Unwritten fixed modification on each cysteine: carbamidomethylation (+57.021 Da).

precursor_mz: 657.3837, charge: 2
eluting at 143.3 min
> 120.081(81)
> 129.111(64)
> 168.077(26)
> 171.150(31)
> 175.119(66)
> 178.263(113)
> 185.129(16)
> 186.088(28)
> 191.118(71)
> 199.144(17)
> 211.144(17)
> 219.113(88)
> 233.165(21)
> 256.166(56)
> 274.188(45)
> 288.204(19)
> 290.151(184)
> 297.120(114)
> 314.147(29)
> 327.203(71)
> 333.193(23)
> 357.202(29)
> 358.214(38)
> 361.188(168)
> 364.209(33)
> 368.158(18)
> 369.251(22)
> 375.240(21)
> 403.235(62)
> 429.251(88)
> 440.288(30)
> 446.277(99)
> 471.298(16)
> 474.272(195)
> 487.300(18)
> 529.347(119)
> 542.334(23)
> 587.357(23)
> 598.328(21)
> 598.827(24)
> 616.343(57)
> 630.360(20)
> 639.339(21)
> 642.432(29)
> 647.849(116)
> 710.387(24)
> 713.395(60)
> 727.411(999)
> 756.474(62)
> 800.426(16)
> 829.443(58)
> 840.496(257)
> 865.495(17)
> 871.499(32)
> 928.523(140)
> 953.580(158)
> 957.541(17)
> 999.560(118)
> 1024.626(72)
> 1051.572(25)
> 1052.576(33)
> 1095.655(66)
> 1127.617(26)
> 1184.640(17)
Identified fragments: {"120.081": "imm(F)", "175.119": "y1", "185.129": "internal AL", "191.118": "a2", "211.144": "internal IP", "219.113": "b2", "256.166": "internal AAL", "274.188": "y2", "290.151": "b3", "333.193": "a4", "361.188": "b4", "364.209": "y7++", "369.251": "internal AALI", "403.235": "y3", "446.277": "a5", "474.272": "b5", "587.357": "b6", "630.360": "y6", "710.387": "y7-NH3", "727.411": "y7", "840.496": "y8", "953.580": "y9", "1024.626": "y10", "1095.655": "y11"}
Candidate: AFAALIPAGVEVR - 99%
Mods: none | Chemical formula: C61H100N16O16 | Theoretical neutral mass: 1312.7503 Da | Mass error: +1.9 ppm | Protein's organism: Rhizobium etli | Measured neutral mass: 1312.753 Da | Order not fixed by the main ion series: A1-F2, A8-V10

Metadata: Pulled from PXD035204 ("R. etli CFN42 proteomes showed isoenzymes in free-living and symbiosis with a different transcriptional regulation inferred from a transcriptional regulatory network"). Sample origin: Rhizobium etli CFN 42. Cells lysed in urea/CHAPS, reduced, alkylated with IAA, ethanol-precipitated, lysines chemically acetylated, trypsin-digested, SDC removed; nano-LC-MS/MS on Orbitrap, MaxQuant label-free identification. The sample: strain: CFN42; material: free-living cells; setting: free-living culture; time: 6 h growth; medium: minimal medium with ammonium chloride and succinate. Digestion enzyme: trypsin. For these measurements the instrument was LTQ and fragmentation was done by HCD.